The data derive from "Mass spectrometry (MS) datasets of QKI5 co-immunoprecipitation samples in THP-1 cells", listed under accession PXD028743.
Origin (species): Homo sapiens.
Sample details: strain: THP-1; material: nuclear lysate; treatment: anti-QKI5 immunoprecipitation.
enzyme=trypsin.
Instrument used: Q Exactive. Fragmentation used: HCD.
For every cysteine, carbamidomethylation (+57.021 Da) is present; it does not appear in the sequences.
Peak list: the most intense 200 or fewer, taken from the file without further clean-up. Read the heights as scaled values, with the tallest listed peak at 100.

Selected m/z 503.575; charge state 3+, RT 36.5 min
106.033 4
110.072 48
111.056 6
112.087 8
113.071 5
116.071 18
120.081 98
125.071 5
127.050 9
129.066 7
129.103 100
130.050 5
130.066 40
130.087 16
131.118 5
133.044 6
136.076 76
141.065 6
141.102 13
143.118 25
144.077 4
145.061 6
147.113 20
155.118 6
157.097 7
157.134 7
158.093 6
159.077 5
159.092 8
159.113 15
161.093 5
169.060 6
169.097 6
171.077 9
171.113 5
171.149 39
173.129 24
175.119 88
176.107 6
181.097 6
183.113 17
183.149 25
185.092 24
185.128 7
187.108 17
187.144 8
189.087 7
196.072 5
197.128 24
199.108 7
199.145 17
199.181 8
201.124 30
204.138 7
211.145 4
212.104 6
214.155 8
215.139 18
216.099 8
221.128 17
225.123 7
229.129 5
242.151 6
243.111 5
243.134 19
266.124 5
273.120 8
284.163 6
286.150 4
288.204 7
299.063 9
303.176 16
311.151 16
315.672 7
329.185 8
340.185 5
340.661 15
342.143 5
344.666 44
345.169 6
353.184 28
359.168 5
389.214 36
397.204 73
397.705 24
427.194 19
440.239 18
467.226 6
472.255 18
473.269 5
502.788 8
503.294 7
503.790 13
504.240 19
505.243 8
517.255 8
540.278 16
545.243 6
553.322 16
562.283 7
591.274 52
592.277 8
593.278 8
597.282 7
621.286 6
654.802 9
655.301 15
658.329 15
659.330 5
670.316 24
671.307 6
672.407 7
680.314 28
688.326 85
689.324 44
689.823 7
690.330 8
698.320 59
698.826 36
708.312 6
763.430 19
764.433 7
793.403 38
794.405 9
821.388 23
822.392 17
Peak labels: {"175.119": "y1 +R", "389.214": "y3 +VD", "591.274": "y5 +SD", "688.326": "y6 +P", "344.666": "y6++", "654.802": "y10++", "698.320": "y11++ +S", "201.124": "b2 +LS", "472.255": "b4 +DR", "658.329": "b5 +W", "821.388": "b6 +Y", "158.093": "y1-NH3", "273.120": "y2-NH3", "670.316": "y6-H2O", "183.113": "b2-H2O", "173.129": "a2", "793.403": "a6", "359.168": "internal-SDR", "545.243": "internal-SDRW", "112.087": "imm R-NH3", "136.076": "imm Y", "159.092": "imm W", "345.169": "y6++ isotope", "592.277": "y5 isotope", "659.330": "b5 isotope", "689.324": "y6 isotope", "690.330": "y6 2nd isotope", "698.826": "y11++ isotope", "794.405": "a6 isotope", "822.392": "b6 isotope"}
Proposed peptide: LSDRWYPSDVDR
How sure: 99%
Modified residues: none; Chemical formula: C66H97N19O22; Monoisotopic mass: 1507.7056 Da; Explained intensity: 38%; Protein's organism: Homo sapiens; Measured neutral mass: 1507.703 Da